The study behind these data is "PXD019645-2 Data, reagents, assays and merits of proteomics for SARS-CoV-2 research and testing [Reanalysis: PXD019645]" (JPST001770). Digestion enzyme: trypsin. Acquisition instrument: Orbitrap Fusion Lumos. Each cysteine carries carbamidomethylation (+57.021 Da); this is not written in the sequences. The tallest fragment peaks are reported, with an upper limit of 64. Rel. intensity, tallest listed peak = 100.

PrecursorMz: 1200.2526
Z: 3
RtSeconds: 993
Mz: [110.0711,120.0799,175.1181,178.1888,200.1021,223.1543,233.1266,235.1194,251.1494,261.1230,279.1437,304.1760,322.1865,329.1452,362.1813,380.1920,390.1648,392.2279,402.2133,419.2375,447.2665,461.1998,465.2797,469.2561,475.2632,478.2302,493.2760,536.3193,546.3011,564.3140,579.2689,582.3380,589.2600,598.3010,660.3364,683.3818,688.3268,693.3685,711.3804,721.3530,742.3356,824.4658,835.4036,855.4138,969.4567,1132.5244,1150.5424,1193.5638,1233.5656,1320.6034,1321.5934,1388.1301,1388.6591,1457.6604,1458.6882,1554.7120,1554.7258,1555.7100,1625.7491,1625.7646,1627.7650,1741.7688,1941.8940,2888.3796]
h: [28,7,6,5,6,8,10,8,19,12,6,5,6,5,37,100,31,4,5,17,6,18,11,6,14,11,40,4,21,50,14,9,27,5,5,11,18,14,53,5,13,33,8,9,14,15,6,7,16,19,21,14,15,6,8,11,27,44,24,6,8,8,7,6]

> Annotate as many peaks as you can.
175.1181	y1
322.1865	y2
419.2375	y3
579.2689	y4
742.3356	y5
855.4138	y6
969.4567	y7
1132.5244	y8
1233.5656	y9
1320.6034	y10
1457.6604	y11
1554.7120	y12
1625.7491	y13
1193.5638	y20++
1388.1301	y23++
2888.3796	y24
380.1920	b3
493.2760	b4
564.3140	b5
711.3804	b6
824.4658	b7
304.1760	y2-H2O
402.2133	y3-NH3
362.1813	b3-H2O
475.2632	b4-H2O
546.3011	b5-H2O
693.3685	b6-H2O
465.2797	a4
536.3193	a5
683.3818	a6
200.1021	internal AQ
223.1543	internal IH-CO
233.1266	internal PY-CO
235.1194	internal PH
251.1494	internal IH
261.1230	internal PY
329.1452	internal EAQ
390.1648	internal PYE
461.1998	internal PYEA
469.2561	internal HLAF
589.2600	internal PYEAQ
688.3268	internal PYEAQV
110.0711	immonium H
120.0799	immonium F

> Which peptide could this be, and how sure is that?
EIHLAFLPYEAQVFSLDAPHSTYNLYCPFR 0.99

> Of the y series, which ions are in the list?
y1, y2, y3, y4, y5, y6, y7, y8, y9, y10, y11, y12, y13, y20, y23 and y24.

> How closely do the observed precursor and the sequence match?
-0.9 ppm, based on a calculated m/z of 1200.2536.